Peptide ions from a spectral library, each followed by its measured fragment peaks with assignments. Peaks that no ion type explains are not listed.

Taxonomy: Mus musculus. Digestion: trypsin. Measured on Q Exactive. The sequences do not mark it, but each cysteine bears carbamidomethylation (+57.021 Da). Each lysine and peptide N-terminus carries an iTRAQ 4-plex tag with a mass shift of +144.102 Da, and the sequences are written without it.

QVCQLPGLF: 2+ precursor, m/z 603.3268
[101.071,4](immonium Q)  [120.081,63](immonium F)  [127.087,6](PG-CO internal)  [133.043,3](immonium C(cam))  [143.118,4](GL-CO internal)
[145.108,13](cleaved tag)  [155.081,49](PG internal)  [166.086,19](y(1))  [171.113,3](GL internal)  [268.165,30](LPG internal)
[273.167,24](b(1))  [279.170,10](y(2))  [289.096,4](CQ internal)  [344.240,3](a(2))  [372.236,25](b(2))
[433.244,19](y(4))  [504.271,5](a(3))  [532.267,27](b(3))  [632.331,16](a(4))  [643.299,4](b(4)-NH3)
[660.326,100](b(4))  [745.414,14](a(5))  [756.383,4](b(5)-NH3)  [773.409,51](b(5))  [927.484,13](b(7))
Confidence: confident, 99%

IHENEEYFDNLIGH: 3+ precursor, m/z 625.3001
[102.055,23](immonium E)  [110.071,100](immonium H)  [120.081,76](immonium F)  [136.076,93](immonium Y)  [145.108,25](cleaved tag)
[156.077,48](y(1))  [195.088,14](y(2)-H2O)  [213.098,65](y(2))  [319.672,45](b(4)^2)  [377.146,19](FDN internal)
[384.193,37](b(5)^2)  [395.251,19](b(2))  [448.716,23](b(6)^2)  [524.296,15](b(3))  [638.337,16](b(4))
[767.379,26](b(5))  [896.423,30](b(6))  [960.463,25](y(8)-H2O)
Confidence: confident, 99%